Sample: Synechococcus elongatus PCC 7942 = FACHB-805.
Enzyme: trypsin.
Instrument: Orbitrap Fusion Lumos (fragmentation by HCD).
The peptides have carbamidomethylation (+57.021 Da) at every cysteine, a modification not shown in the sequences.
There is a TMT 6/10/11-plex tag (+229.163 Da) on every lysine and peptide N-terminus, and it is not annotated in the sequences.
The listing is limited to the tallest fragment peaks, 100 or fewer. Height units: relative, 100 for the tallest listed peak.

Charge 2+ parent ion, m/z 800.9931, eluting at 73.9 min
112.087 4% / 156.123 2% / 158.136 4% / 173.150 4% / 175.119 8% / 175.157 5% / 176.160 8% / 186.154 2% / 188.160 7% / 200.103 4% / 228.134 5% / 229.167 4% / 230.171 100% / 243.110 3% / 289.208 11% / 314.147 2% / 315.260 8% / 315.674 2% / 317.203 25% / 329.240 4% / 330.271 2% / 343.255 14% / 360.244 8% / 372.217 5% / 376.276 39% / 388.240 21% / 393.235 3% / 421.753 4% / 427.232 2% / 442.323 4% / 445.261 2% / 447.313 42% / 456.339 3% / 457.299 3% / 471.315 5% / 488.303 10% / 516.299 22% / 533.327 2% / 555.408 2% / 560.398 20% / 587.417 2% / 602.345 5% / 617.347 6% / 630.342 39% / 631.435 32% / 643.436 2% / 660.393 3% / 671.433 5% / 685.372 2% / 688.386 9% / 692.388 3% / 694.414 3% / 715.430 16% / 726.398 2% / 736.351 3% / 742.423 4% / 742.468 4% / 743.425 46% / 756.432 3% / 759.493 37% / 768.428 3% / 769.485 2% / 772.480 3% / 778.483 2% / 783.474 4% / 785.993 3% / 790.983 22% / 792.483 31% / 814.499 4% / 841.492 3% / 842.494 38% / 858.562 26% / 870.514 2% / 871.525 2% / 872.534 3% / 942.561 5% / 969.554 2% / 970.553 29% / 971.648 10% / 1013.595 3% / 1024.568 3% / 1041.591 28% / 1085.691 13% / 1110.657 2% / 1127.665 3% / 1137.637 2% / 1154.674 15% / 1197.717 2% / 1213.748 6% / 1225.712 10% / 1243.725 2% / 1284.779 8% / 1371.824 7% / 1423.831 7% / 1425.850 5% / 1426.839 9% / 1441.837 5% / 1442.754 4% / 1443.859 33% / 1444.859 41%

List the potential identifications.
SAQNLVQAIAK 99%

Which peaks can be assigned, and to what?
376.276  y1+
447.313  y2+
560.398  y3+
631.435  y4+
759.493  y5+
858.562  y6+
971.648  y7+
1085.691  y8+
1213.748  y9+
1284.779  y10+
317.203  b1+
388.240  b2+
516.299  b3+
630.342  b4+
743.425  b5+
842.494  b6+
970.553  b7+
1041.591  b8+
1154.674  b9+
1225.712  b10+
742.468  y5-NH3+
726.398  b5-NH3+
1024.568  b8-NH3+
289.208  a1+
360.244  a2+
488.303  a3+
602.345  a4+
715.430  a5+
814.499  a6+
942.561  a7+
1013.595  a8+
1197.717  a10+
792.483  precursor-NH3++
200.103  internal-AQ
228.134  internal-NL
243.110  internal-QN
314.147  internal-AQN
427.232  internal-AQNL
230.171  intact tag

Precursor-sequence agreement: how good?
That is an error of +0.2 ppm, since the calculated m/z is 800.9930.

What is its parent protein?
DNA ligase (ligA, Q31RL0), residues 500 to 510.